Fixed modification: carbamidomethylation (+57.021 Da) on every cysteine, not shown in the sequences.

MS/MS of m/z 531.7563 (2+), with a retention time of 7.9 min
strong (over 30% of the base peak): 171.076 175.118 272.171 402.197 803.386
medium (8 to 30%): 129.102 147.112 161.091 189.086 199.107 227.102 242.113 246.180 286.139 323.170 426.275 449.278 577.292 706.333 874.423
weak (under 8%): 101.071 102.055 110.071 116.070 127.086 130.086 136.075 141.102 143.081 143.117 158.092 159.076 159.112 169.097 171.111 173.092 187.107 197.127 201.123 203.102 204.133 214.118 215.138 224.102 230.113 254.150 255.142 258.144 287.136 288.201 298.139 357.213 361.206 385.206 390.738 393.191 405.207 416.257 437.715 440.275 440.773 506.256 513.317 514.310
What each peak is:
175.12,y1 +R
405.21,y3 +TE
506.26,y4 +T
577.29,y5 +A
706.33,y6 +E
803.39,y7 +P
402.20,y7^2
874.42,y8 +A
437.72,y8^2
189.09,b2 +TS
158.09,y1-NH3
287.14,y2-NH3
393.19,y7-H2O^2
171.08,b2-H2O
242.11,b3-H2O
161.09,a2
141.10,int. AP-CO
159.08,int. SA
169.10,int. AP
173.09,int. AT
199.11,int. PE-CO
203.10,int. TT
227.10,int. PE
298.14,int. APE
102.06,imm. E
Candidate: TSAPEATTER
Reliability: 99%
Modifications: none
Elemental formula: C42H71N13O19
Precursor mass error: -0.8 ppm
Matched intensity: 52%

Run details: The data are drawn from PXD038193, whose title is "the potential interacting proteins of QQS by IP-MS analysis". Material from Arabidopsis thaliana was analysed. Experimental condition: material: anthers; time: flower stage 12-15; genotype: QQS overexpression (35S:QQS-GFP); extract: anti-GFP immunoprecipitation. Protease used: trypsin. MS2 spectra: HCD, acquired on LTQ.